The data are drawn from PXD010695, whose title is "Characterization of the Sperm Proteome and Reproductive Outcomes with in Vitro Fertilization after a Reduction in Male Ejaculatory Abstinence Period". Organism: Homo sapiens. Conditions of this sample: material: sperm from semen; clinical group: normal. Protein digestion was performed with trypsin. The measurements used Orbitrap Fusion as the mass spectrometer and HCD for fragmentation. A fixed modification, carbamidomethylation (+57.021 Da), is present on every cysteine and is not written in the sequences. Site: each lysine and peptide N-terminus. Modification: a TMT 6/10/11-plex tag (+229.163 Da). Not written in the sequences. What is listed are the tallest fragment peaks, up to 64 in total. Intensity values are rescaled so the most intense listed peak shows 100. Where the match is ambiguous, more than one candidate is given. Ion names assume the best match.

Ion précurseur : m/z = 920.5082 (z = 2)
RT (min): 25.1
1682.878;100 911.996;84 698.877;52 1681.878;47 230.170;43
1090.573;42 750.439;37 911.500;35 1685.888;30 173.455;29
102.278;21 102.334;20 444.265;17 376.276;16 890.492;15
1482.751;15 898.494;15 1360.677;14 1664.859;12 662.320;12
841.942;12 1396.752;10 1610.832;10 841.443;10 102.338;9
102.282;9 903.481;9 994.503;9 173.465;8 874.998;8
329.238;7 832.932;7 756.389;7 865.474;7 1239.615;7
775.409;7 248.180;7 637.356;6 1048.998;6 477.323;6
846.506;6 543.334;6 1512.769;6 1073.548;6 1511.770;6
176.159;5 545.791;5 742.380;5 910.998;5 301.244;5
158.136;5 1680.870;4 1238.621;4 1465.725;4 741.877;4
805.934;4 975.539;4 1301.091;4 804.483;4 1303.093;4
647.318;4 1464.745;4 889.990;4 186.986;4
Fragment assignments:
  376.276 y1 +K
  477.323 y2 +T
  637.356 y3 +C
  750.439 y4 +L
  865.474 y5 +D
  994.503 y6 +E
  1396.752 y9 +VFR
  698.877 y9++
  1511.770 y10 +D
  756.389 y10++
  329.238 b1 +V
  444.265 b2 +D
  543.334 b3 +V
  846.506 b5 +FR
  975.539 b6 +E
  1090.573 b7 +D
  545.791 b7++
  1464.745 b10 +LCT
  1073.548 b7-NH3
  301.244 a1
  911.500 prec-H2O++
  911.996 prec-NH3++
  230.170 whole tag
  1512.769 y10 isotope
Call: VDVFREDLCTK, probability 99%
PTMs: only the fixed ones
Error: +2.8 ppm
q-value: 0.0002
Protein match: Proteasome activator complex subunit 1 (PSME1, Q06323)
Location: 14-24
Measured neutral mass: 1839.002 Da
Order not fixed by the main ion series: F4-R5